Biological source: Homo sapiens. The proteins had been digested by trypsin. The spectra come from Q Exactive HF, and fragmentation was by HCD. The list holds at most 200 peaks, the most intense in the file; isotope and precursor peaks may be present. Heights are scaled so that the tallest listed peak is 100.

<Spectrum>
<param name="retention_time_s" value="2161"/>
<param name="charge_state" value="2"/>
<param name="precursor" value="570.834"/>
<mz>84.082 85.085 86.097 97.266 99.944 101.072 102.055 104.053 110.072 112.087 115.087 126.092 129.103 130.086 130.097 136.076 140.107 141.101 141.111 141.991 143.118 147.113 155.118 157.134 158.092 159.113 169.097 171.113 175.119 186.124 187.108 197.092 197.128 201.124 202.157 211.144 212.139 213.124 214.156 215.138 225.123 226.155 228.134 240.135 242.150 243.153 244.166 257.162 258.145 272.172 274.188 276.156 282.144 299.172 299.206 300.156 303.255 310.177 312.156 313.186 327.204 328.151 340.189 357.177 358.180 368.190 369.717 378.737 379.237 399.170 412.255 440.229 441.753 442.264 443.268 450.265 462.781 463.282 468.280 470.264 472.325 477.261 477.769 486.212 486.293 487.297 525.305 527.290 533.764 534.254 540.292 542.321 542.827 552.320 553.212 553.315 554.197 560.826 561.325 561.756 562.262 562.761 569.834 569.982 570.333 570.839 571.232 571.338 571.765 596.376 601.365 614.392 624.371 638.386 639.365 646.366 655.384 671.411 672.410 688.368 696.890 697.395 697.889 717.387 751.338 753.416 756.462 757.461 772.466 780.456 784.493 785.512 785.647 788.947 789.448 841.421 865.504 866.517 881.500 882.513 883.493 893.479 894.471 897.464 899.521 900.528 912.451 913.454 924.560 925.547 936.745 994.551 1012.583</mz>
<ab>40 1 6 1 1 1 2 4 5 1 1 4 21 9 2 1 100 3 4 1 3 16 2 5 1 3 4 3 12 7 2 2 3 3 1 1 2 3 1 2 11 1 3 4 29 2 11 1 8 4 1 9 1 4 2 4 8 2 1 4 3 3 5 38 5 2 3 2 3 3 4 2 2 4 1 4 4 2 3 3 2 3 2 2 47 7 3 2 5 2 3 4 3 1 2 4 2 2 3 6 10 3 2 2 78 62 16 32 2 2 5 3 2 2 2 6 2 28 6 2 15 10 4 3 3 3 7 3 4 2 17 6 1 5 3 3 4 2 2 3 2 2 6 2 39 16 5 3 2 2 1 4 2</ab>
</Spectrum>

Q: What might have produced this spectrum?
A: GK(prop)DIGKPIEK
Chance of being right: 90%

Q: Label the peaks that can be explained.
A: 84.082 -> imm. K-NH3, 85.085 -> imm. K-NH3 M+1, 86.097 -> imm. L/I, 102.055 -> imm. E, 129.103 -> y1-H2O, 130.086 -> y1-NH3, 147.113 -> y1, 214.156 -> a2, 225.123 -> b2-NH3, 242.150 -> b2, 243.153 -> b2 M+1, 258.145 -> y2-H2O, 276.156 -> y2, 299.206 -> internal IGK, 327.204 -> y6-H2O 2+, 340.189 -> internal PIE, 357.177 -> b3, 358.180 -> b3 M+1, 441.753 -> y8-NH3 2+, 442.264 -> a4, 443.268 -> a4 M+1, 450.265 -> y8 2+, 468.280 -> y4-H2O, 470.264 -> b4, 486.293 -> y4, 487.297 -> y4 M+1, 542.321 -> y9 2+, 542.827 -> y9 2+ M+1, 570.839 -> precursor 2+, 571.338 -> precursor 2+ M+1, 596.376 -> y5-H2O, 614.392 -> y5, 655.384 -> b6, 671.411 -> y6, 672.410 -> y6 M+1, 784.493 -> y7, 899.521 -> y8, 900.528 -> y8 M+1, 994.551 -> b9

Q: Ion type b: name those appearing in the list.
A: b2, b3, b4, b6 and b9.